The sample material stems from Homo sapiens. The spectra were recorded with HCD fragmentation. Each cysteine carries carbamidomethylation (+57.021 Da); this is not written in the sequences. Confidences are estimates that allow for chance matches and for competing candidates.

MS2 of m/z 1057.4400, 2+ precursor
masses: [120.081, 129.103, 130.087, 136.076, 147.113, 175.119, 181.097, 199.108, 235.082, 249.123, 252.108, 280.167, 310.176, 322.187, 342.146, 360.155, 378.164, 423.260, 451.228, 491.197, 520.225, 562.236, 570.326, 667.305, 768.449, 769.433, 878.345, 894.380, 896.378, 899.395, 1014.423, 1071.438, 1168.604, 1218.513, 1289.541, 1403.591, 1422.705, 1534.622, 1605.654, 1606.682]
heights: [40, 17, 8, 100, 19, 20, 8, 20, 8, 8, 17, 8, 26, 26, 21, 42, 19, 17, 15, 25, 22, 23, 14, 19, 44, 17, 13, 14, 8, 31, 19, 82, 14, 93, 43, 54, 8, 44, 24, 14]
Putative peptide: (ac)-SFTMAMNAFGDMTSEEFR 0.99
Mods: acetylation on the N-terminus
Theoretical neutral mass: 2112.8591 Da
Species: Homo sapiens
Annotation:
- y10, 1218.51
- y9, 1071.44
- y12, 1403.59
- b14, 1534.62
- y11, 1289.54
- b3-H2O, 360.16
- Imm-F, 120.08
- y7, 899.40
- y2, 322.19
- b4-H2O, 491.20
- y14, 1605.65
- b5-H2O, 562.24
- y1, 175.12
- y8, 1014.42
- y5, 667.31
- b3, 378.16
- y3, 451.23
- b8-H2O, 878.35
- a2, 249.12
- b8, 896.38